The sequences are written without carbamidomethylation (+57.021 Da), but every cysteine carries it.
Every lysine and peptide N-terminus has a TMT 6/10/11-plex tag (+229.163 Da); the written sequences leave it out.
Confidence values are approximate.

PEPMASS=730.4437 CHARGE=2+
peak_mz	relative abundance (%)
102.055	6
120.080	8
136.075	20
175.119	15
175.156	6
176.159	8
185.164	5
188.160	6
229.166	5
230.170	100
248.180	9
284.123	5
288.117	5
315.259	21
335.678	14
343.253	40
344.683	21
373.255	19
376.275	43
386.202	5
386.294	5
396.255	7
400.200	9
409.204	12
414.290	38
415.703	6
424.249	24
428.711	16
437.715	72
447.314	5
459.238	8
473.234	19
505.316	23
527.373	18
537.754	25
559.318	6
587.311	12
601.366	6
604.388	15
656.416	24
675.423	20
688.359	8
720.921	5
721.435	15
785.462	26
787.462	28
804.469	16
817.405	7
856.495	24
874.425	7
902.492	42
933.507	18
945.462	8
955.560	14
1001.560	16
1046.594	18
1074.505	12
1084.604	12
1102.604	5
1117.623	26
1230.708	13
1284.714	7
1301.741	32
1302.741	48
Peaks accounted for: 376.275 (y_1 +K), 505.316 (y_2 +E), 604.388 (y_3 +V), 675.423 (y_4 +A), 804.469 (y_5 +E), 933.507 (y_6 +E), 1046.594 (y_7 +L), 1117.623 (y_8 +A), 559.318 (y_8²⁺), 343.253 (b_1 +L), 414.290 (b_2 +A), 527.373 (b_3 +L), 656.416 (b_4 +E), 785.462 (b_5 +E), 856.495 (b_6 +A), 955.560 (b_7 +V), 1084.604 (b_8 +E), 315.259 (a_1), 386.294 (a_2), 721.435 (prec-H2O²⁺), 102.055 (immonium E), 230.170 (whole tag)
Possible peptides:
* LALEEAVEK (confidence 0.99)
Modified residues: only the fixed ones | Monoisotopic mass: 1458.8699 Da | Mass error: +2.0 ppm | Bond coverage: 8 of 8 | Protein: Microtubule actin crosslinking factor 1 (MACF1, A0A8V0Z4R2) | Taxon: Gallus gallus | Measured neutral mass: 1458.873 Da
Probably mixed in: GHYTEGAELVDSVLDVVR, charge 3, m/z 730.05; its peaks: 175.119 (y_1), 373.255 (y_3), 424.249 (b_2), 587.311 (b_3), 601.366 (y_5), 688.359 (b_4), 787.462 (y_7), 817.405 (b_5), 874.425 (b_6), 902.492 (y_8), 945.462 (b_7), 1001.560 (y_9), 1074.505 (b_8)

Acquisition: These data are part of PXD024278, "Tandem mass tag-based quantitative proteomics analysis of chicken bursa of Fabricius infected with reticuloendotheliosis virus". The sample was obtained from Gallus gallus. The study examines how reticuloendotheliosis virus infection changes the proteome of the chicken bursa of Fabricius over time. Uninfected control chickens were compared with chickens 7, 14, 21 and 28 days after intraperitoneal infection, three chickens per group, using TMT labelling with all groups pooled in each multiplexed set. Sample details: strain: specific-pathogen-free chicken; material: bursa of Fabricius; fraction: 5. The digest was prepared with trypsin. Fragment spectra were generated by HCD and measured on Q Exactive Plus.